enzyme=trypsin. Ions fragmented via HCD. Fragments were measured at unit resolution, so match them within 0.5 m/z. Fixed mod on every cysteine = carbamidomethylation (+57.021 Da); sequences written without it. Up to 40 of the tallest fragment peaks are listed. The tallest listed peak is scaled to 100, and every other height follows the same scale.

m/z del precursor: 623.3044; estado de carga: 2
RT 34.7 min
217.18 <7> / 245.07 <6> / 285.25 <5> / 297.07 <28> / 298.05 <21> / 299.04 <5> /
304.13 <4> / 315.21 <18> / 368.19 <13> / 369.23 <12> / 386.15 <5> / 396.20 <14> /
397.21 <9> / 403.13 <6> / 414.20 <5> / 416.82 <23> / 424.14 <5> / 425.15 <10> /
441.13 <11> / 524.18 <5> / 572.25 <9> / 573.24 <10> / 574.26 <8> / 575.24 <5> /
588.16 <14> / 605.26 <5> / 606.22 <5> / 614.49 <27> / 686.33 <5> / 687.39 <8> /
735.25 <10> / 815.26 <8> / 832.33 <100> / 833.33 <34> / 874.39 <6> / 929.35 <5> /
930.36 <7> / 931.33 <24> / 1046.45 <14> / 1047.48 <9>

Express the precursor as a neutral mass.
A neutral mass of 1244.594 Da follows from (m/z − 1.00728) × 2.

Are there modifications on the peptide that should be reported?
Negative.

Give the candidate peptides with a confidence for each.
QADVPFFHER (very strong)

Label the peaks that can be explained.
297.07 -> b3-H2O, 304.13 -> y2, 315.21 -> b3, 368.19 -> y5(2+), 386.15 -> a4, 396.20 -> b4-H2O, 414.20 -> b4, 416.82 -> y6(2+), 424.14 -> y3-NH3, 441.13 -> y3, 524.18 -> y8(2+), 588.16 -> y4, 614.49 -> parent-H2O(2+), 735.25 -> y5, 815.26 -> y6-NH3, 832.33 -> y6, 833.33 -> y6 isotope, 931.33 -> y7, 1046.45 -> y8, 1047.48 -> y8 isotope

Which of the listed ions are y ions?
y2, y3, y4, y5, y6, y7 and y8.

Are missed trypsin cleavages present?
Count: 0.

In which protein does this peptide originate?
Kinase-associated lipoprotein B (kapB, Q08429), residues 52 to 61.

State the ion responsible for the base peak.
The peak at m/z 832.33 comes from y6, that is, the last 6 residues (PFFHER), charge 1+.